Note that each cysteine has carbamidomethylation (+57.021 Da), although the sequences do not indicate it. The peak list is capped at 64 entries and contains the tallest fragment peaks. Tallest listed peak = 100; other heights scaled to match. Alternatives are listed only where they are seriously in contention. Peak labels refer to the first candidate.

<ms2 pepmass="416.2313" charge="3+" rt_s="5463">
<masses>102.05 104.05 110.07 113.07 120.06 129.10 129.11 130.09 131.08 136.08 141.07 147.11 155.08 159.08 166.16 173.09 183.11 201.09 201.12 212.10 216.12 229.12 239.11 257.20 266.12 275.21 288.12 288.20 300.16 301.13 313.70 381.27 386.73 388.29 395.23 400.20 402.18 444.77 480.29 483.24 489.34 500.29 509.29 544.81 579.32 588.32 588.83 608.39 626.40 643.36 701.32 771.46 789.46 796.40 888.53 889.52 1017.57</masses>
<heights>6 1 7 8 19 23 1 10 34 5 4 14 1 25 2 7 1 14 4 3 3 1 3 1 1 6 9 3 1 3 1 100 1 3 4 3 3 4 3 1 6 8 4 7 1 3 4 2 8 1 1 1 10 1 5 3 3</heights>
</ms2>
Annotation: y1 +K = 147.11, y2 +K = 275.21, y3 +L = 388.29, y4 +T = 489.34, y5 +H = 626.40, y5++ = 313.70, y6 +Y = 789.46, y6++ = 395.23, y7 +V = 888.53, y7++ = 444.77, y8 +E = 1017.57, y8++ = 509.29, y9++ +A = 544.81, y10++ +S = 588.32, b2 +AS = 159.08, y1-H2O = 129.10, y1-NH3 = 130.09, y2-H2O = 257.20, y5-H2O = 608.39, y6-H2O = 771.46, y8-H2O++ = 500.29, y10-H2O++ = 579.32, b2-H2O = 141.07, b3-H2O = 212.10, a2 = 131.08, int AE-CO = 173.09, int AE = 201.09, int EV-CO = 201.12, int EV = 229.12, int HT = 239.11, int SAE = 288.12, int AEV = 300.16, int YH = 301.13, int VYH = 400.20, int YHT = 402.18, int HTLK = 480.29, Imm-E = 102.05, Imm-H = 110.07, Imm-Y = 136.08, y10++ isotope = 588.83
Plausible peptides: {"ASAEVYHTLKK": 0.99}
Modified residues: none
Molecular formula: C56H91N15O17
Precursor error: +0.3 ppm
Backbone bonds with an ion: 10 of 10
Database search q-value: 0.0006
From protein: Enolase (eno, P48285)
Residues: 181-191
Precursor neutral mass: 1245.672 Da
Order not fixed by the main ion series: none

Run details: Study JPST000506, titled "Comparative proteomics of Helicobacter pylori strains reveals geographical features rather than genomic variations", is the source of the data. Sample conditions: organism: Helicobacter pylori. Enzyme: trypsin.